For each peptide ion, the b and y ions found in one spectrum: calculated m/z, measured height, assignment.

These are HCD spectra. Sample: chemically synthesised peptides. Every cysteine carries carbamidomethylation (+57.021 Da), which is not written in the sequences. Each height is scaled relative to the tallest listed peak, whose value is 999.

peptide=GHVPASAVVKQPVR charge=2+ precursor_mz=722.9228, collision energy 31
175.119 17 y1
195.088 595 b2
294.156 619 b3
371.240 20 y3
462.246 9 b5
492.303 11 y9 2+
499.299 11 y4
527.822 13 y10 2+
576.348 145 y11 2+
625.883 73 y12 2+
627.394 31 y5
726.462 35 y6
825.531 23 y7
896.568 25 y8
983.600 23 y9
1054.637 23 y10
1151.690 999 y11
1250.758 52 y12

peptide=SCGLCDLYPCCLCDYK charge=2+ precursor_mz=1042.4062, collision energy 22
147.113 21 y1
248.070 24 b2
305.091 67 b3
310.176 58 y2
418.175 53 b4
425.203 46 y3
578.206 34 b5
585.234 44 y4
693.233 50 b6
698.318 19 y5
806.317 153 b7
858.348 30 y6
918.875 34 y14 2+
969.380 348 b8
1018.379 24 y7
1115.432 999 y8
1226.464 14 b10
1278.495 244 y9
1391.579 40 y10
1506.606 61 y11
1666.637 64 y12

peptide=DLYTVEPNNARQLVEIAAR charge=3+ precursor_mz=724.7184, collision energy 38
175.119 586 y1
229.118 354 b2
246.156 27 y2
317.193 47 y3
392.182 53 b3
430.277 112 y4
493.229 54 b4
559.320 75 y5
563.838 34 y10 2+
620.860 42 y11 2+
658.388 59 y6
677.881 33 y12 2+
726.408 999 y13 2+
771.472 58 y7
790.929 358 y14 2+
807.418 19 b14 2+
840.463 311 y15 2+
890.987 426 y16 2+
899.531 88 y8
964.000 49 b17 2+
972.518 179 y17 2+

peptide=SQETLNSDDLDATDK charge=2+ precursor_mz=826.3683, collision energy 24
147.113 38 y1
216.098 849 b2
262.140 102 y2
345.140 452 b3
363.187 163 y3
434.225 176 y4
446.188 308 b4
547.236 10 y10 2+
549.251 164 y5
559.272 167 b5
603.778 16 y11 2+
654.302 11 y12 2+
662.336 89 y6
673.315 74 b6
718.823 95 y13 2+
760.347 47 b7
777.362 115 y7
782.852 30 y14 2+
875.374 17 b8
892.389 217 y8
979.421 531 y9
990.401 17 b9
1093.464 999 y10
1103.485 14 b10
1206.548 379 y11
1218.512 28 b11
1289.549 32 b12
1307.596 466 y12
1390.597 10 b13
1436.639 396 y13
1505.624 13 b14

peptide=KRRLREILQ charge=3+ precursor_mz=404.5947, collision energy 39
147.076 999 y1
221.156 69 b3 2+
260.160 140 y2
285.203 36 b2
355.748 840 b5 2+
420.270 429 b6 2+
441.304 25 b3
464.290 40 y7 2+
476.812 474 b7 2+
533.354 200 b8 2+
554.389 22 b4
771.472 32 y6

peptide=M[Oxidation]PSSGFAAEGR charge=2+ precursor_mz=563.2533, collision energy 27
175.119 41 y1
232.140 396 y2
245.095 878 b2
325.666 47 y6 2+
332.127 193 b3
354.177 15 y7 2+
361.183 239 y3
419.159 110 b4
432.220 505 y4
441.209 32 y9 2+
476.181 34 b5
489.736 520 y10 2+
503.257 700 y5
623.249 51 b6
650.326 256 y6
694.286 34 b7
707.347 672 y7
765.324 29 b8
794.379 815 y8
881.411 999 y9
894.366 53 b9
978.464 385 y10

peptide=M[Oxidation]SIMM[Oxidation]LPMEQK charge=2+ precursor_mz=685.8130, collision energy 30
147.113 271 y1
235.075 362 b2
275.171 161 y2
348.159 587 b3
404.214 57 y3
479.199 60 b4
512.237 43 y8 2+
632.307 999 y5
745.391 348 y6
892.427 280 y7
1023.467 409 y8
1136.551 69 y9

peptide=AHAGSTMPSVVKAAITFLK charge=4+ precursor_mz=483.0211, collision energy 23
147.113 14 y1
209.103 28 b2
260.197 11 y2
280.140 9 b3
328.645 11 b7 2+
337.162 8 b4
407.265 7 y3
424.194 11 b5
425.267 568 y12 3+
446.287 10 y8 2+
468.948 9 y13 3+
495.821 8 y9 2+
508.313 26 y4
525.242 308 b6
545.355 37 y10 2+
574.327 8 y17 3+
588.871 118 y11 2+
637.398 999 y12 2+
656.282 135 b7
702.918 11 y13 2+
763.471 31 y7
891.566 23 y8
990.635 10 y9

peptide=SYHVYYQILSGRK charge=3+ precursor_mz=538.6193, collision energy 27
147.113 5 y1
224.137 46 y4 2+
251.103 46 b2
280.679 202 y5 2+
337.221 72 y6 2+
360.235 115 y3
388.162 167 b3
401.251 30 y7 2+
407.182 64 b6 2+
447.267 791 y4
471.211 260 b7 2+
482.782 48 y8 2+
487.230 142 b4
527.753 69 b8 2+
560.352 999 y5
564.314 142 y9 2+
613.848 247 y10 2+
627.811 8 b10 2+
650.293 185 b5
673.436 393 y6
682.378 359 y11 2+
734.373 8 b12 2+
801.494 58 y7
813.357 209 b6
941.415 449 b7
964.557 19 y8
1054.499 200 b8
1127.621 29 y9

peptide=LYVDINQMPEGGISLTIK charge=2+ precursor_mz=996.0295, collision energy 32
147.113 88 y1
260.197 74 y2
277.155 482 b2
361.245 92 y3
376.223 68 b3
459.269 32 y9 2+
474.329 40 y4
491.250 222 b4
561.361 176 y5
718.377 42 b6
731.466 45 y7
788.488 133 y8
846.436 43 b7
917.530 39 y9
977.476 44 b8
1014.583 999 y10
1145.623 283 y11
1273.682 57 y12
1387.725 222 y13
1615.836 44 y15

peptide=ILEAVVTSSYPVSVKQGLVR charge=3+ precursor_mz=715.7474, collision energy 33
175.119 75 y1
227.175 390 b2
274.187 18 y2
356.218 175 b3
427.255 159 b4
443.777 36 y8 2+
444.293 78 y4
526.324 75 b5
541.838 400 y10 2+
572.352 80 y5
623.369 124 y11 2+
666.885 83 y12 2+
700.446 149 y6
710.401 160 y13 2+
760.925 294 y14 2+
799.515 79 y7
810.459 226 y15 2+
851.475 18 b16 2+
859.994 63 y16 2+
886.547 243 y8
895.512 58 y17 2+
960.033 57 y18 2+
985.615 89 y9
1016.576 10 y19 2+
1082.668 999 y10
1245.731 109 y11
1332.763 91 y12
1419.795 80 y13
1520.843 69 y14
1619.911 10 y15

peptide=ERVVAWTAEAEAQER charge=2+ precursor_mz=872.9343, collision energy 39
175.119 999 y1
286.151 406 b2
304.162 79 y2
385.219 102 b3
503.257 434 y4
521.769 73 b9 2+
555.325 135 b5
703.337 370 y6
741.404 112 b6
808.413 304 y14 2+
832.380 128 y7
842.452 125 b7
903.417 239 y8
913.489 129 b8
1004.464 401 y9
1042.532 221 b9
1113.569 117 b10
1190.544 326 y10
1242.611 284 b11
1261.581 455 y11
1360.649 241 y12
1459.718 161 y13

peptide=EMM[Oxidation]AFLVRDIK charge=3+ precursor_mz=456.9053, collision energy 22
147.113 84 y1
260.197 706 y2
261.090 32 b2
266.166 10 y4 2+
315.700 58 y5 2+
372.242 281 y6 2+
445.777 340 y7 2+
481.295 999 y8 2+
554.813 823 y9 2+
620.333 64 y10 2+
630.393 17 y5
743.477 18 y6